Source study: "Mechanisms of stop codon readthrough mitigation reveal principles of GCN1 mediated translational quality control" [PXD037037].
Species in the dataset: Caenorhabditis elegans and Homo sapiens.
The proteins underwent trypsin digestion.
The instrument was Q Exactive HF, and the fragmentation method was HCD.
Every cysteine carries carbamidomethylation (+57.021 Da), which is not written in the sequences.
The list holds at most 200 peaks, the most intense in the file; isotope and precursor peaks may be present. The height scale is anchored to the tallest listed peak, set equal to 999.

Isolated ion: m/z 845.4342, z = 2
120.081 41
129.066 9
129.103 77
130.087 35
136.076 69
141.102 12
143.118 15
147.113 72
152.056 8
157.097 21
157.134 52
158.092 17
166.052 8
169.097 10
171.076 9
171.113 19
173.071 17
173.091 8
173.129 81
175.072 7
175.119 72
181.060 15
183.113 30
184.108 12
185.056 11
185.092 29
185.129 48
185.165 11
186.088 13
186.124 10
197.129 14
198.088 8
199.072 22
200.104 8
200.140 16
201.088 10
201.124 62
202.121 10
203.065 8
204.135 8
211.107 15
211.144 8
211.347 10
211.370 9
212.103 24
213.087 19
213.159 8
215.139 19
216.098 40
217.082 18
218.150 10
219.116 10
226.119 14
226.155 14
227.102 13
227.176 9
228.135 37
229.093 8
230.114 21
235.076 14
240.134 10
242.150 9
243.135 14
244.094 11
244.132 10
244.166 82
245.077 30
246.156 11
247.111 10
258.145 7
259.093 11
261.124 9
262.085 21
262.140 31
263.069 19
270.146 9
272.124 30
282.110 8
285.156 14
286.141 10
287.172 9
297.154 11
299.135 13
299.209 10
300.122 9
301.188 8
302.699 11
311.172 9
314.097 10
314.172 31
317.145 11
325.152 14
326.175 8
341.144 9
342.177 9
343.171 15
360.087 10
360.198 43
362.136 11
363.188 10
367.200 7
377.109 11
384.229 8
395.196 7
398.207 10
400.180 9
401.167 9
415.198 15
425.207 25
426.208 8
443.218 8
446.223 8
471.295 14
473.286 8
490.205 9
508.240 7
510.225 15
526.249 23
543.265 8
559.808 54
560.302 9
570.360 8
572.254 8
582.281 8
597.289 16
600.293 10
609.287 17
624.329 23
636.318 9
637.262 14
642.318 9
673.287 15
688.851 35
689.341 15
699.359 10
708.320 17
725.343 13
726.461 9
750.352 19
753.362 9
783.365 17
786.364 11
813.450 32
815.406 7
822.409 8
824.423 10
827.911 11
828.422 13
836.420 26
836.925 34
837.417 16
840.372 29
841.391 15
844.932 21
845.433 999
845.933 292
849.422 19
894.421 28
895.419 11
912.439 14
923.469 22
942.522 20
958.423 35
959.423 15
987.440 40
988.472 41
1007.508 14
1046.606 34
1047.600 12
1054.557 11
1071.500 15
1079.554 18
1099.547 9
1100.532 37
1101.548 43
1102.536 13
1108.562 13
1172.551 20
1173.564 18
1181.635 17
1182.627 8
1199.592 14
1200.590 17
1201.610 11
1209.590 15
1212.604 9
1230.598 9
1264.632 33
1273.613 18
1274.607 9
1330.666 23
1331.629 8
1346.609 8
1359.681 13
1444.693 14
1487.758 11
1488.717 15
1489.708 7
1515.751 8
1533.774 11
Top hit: ALEEELRVNFENAR
Conf.: 99%
Calculated monoisotopic mass: 1688.8482 Da
Precursor mass error: +3.3 ppm
Bond coverage: 10 of 13
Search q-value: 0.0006
Source protein: Lysosome-Related Organelle protein (lro-1, Q23179)
Residues: 38-51
Species: Caenorhabditis elegans
Order not fixed by the main ion series: A1-L2, L6-R7, F10-E11
Peaks accounted for: 120.081 = immonium F | 157.134 = a2 | 158.092 = y1-NH3 | 175.119 = y1 | 185.129 = b2 | 246.156 = y2 | 314.172 = b3 | 343.171 = y3-NH3 | 360.198 = y3 | 443.218 = b4 | 559.808 = y9(2+) | 572.254 = b5 | 624.329 = y10(2+) | 688.851 = y11(2+) | 750.352 = y6 | 824.423 = b7-NH3 | 836.420 = prec-H2O(2+) | 836.925 = prec-NH3(2+) | 845.433 = prec(2+) | 845.933 = prec(2+) iso1 | 849.422 = y7 | 1054.557 = b9 | 1330.666 = b11 | 1487.758 = a13 | 1488.717 = y12-NH3 | 1489.708 = y12-NH3 iso1 | 1515.751 = b13
Apparently also in the isolation window: LNNM(+15.99)VLFDQATYDK/2 at m/z 844.41, with 147.113 = y1 | 228.135 = b2 | 262.140 = y2 | 342.177 = b3 | 425.207 = y3 | 526.249 = y4 | 597.289 = y5 | 725.343 = y6 | 840.372 = y7 | 987.440 = y8 | 1100.532 = y9 | 1199.592 = y10